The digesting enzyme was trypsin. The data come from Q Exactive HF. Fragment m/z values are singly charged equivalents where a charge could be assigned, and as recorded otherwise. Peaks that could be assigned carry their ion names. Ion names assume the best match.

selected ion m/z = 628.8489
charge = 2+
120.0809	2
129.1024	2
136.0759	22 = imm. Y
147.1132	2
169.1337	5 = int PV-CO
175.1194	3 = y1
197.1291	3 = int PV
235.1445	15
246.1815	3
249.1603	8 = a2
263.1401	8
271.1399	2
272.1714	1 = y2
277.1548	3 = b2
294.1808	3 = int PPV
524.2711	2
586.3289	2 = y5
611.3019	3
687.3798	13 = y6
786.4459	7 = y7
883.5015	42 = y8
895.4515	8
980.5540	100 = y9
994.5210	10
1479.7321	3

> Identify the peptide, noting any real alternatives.
LYPPVTSNLPR
Estimated confidence: highly likely